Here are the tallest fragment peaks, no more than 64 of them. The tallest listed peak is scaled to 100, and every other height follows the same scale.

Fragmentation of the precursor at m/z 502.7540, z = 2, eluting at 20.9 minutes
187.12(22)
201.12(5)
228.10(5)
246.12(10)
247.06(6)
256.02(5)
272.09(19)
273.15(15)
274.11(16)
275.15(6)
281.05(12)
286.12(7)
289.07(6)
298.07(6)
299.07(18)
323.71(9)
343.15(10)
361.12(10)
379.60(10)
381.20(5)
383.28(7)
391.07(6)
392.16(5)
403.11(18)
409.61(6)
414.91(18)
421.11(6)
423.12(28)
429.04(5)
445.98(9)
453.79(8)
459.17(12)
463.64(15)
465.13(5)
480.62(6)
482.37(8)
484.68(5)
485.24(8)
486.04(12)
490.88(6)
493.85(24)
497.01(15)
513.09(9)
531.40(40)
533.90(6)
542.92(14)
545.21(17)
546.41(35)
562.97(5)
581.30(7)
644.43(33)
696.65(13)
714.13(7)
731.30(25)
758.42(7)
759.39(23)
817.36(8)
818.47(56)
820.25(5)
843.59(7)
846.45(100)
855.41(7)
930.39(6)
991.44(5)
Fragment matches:
274.11  y(2)+ +VR
403.11  y(3)+ +E
531.40  y(4)+ +Q
644.43  y(5)+ +L
759.39  y(6)+ +D
846.45  y(7)+ +S
459.17  y(8)++ +A
246.12  b(3)+ +SAS
361.12  b(4)+ +D
731.30  b(7)+ +LQE
228.10  b(3)-H2O+
343.15  b(4)-H2O+
493.85  prec-H2O++
Ranking:
- SASDLQEVR (99%)
Mods: none
Formula: C40H69N13O17
Calculated monoisotopic mass: 1003.4934 Da
Intensity explained: 37%
Bonds covered: 7 of 8
Taxon: Mus musculus
Measured neutral mass: 1003.493 Da
Stretches of unproven order: V8-R9

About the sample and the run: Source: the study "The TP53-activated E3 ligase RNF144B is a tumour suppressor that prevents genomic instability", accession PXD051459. Organism: Mus musculus. Sample conditions: material: oncogene-expressing (E1A, HRas G12V) mouse embryonic fibroblasts; genotype: control shRNA (Renilla); medium: DMEM with 10% FBS. The digesting enzyme was trypsin. MS2 spectra: HCD, acquired on Orbitrap Eclipse. MS2 resolution: low (0.5 m/z tolerance).